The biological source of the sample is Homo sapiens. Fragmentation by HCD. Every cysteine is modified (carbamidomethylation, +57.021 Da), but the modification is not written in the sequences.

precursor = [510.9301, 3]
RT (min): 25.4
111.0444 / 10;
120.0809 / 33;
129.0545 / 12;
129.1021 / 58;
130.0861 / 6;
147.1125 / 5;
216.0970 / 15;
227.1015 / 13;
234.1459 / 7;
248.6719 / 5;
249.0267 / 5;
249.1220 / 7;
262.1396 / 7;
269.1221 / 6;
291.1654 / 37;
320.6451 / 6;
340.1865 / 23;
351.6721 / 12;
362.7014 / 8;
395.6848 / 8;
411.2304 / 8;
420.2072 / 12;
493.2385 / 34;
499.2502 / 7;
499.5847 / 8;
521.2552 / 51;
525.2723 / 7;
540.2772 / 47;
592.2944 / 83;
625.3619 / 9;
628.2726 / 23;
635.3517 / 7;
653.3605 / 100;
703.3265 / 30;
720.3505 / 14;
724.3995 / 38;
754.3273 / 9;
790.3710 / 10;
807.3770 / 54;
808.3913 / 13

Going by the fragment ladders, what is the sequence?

From precursor m/z 510.9301 and charge 3+, the neutral mass comes to 1529.768 Da.

Reading from the C-terminal end, the y series starts at water plus a proton (19.018):
y1 147.1125: +128.0947 = K
y2 234.1459: +87.0334 = S
y3 291.1654: +57.0195 = G
y4 420.2072: +129.0418 = E
y5 521.2552: +101.0480 = T
y6 592.2944: +71.0392 = A
y7 720.3505: +128.0561 = Q
y8 807.3770: +87.0265 = S
Gap from the last y ion to MH+: 723.40 = a gap (residues unknown)

The b ladder begins at 1.007 (a proton) and is read from the N-terminus:
b? 411.2304: +410.2231 = a gap (residues unknown)
b? 540.2772: +129.0468 = E
b? 653.3605: +113.0833 = L/I
b? 724.3995: +71.0390 = A

That gives [gap 410.2231]ELASQATEGSK; these steps do not settle the rest. I and L are not distinguished.

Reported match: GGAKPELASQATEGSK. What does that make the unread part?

410.2231: GGAKP, 410.228 by calculation
The peptide's calculated mass is 1529.769 Da.

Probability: 0.99
Fragment assignments:
- 147.1125: y1
- 234.1459: y2
- 291.1654: y3
- 420.2072: y4
- 521.2552: y5
- 592.2944: y6
- 720.3505: y7
- 807.3770: y8
- 411.2304: b5
- 540.2772: b6
- 653.3605: b7
- 724.3995: b8
- 362.7014: b8(2+)
- 129.1021: y1-H2O
- 130.0861: y1-NH3
- 703.3265: y7-NH3
- 351.6721: y7-H2O(2+)
- 395.6848: y8-NH3(2+)
- 635.3517: b7-H2O
- 625.3619: a7
- 216.0970: internal SQ
- 227.1015: internal PE
- 340.1865: internal PEL